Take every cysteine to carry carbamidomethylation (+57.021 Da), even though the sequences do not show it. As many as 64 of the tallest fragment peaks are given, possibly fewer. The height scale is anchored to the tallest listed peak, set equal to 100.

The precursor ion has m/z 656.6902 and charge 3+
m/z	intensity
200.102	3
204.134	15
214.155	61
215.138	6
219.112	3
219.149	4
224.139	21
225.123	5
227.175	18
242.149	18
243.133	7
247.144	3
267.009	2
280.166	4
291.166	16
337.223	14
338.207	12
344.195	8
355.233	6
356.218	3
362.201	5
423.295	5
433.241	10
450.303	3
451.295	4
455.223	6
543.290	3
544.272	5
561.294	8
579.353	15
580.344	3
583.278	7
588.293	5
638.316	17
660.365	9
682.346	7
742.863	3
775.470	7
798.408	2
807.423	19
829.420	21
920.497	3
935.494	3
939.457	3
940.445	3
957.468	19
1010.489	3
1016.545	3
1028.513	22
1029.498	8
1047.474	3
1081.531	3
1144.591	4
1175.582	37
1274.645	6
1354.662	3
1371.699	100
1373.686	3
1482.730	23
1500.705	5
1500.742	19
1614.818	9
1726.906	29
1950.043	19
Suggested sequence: unidentified
Neutral mass: 1967.049 Da

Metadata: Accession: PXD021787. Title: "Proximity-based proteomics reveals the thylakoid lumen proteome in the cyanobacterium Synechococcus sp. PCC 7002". The study's record names Synechococcus sp. and Picosynechococcus sp. PCC 7002. Recorded for this sample: strain: PCC 7002; material: cells; medium: A+ medium, 37 °C, continuous light; treatment: biotin-phenol 2.5 mM 30 min then H2O2 10 mM 1 min (APEX2 labelling); extract: streptavidin enrichment of biotinylated proteins, on-bead trypsin digest. Digestion of the proteins employed trypsin. Instrument: Q Exactive HF-X. Fragments with a clear isotope pattern were recalculated as singly charged ions.